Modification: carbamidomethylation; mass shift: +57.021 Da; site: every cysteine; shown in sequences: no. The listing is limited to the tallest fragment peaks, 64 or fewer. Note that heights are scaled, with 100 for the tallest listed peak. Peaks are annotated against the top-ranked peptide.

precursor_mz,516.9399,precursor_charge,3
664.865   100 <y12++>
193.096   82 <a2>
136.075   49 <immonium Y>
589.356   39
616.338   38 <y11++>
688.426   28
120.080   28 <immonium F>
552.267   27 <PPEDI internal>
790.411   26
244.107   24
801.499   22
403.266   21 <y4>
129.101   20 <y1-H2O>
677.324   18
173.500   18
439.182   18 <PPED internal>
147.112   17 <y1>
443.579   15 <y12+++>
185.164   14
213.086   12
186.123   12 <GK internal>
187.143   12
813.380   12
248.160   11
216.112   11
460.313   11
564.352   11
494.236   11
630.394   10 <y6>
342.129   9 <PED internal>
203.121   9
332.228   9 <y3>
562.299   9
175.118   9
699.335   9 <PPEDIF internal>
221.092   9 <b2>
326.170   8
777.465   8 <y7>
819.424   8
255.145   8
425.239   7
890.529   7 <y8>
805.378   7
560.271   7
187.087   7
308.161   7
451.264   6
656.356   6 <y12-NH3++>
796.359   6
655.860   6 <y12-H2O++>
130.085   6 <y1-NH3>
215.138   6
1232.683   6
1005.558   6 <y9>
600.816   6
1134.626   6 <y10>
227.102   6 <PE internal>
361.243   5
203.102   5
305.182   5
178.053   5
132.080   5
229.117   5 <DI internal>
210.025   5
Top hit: GYPPEDIFNLAGKK (prob. 0.99)
Mods: none
Formula: C72H109N17O21
Monoisotopic mass: 1547.7984 Da
Explained intensity: 55%
Backbone bonds with an ion: 10 of 13
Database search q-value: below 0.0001
Protein match: N-acetylneuraminate-9-phosphate synthase (Nans, Q99J77)
Location: 321-334
Organism: Mus musculus
Order not fixed by the main ion series: G1-Y2, N9-L10, G12-K13

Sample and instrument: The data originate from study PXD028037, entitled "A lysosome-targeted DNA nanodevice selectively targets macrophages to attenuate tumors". The sample was taken from Mus musculus. Proteolytic enzyme: trypsin. Instrument: Orbitrap Fusion Lumos (fragmentation by HCD).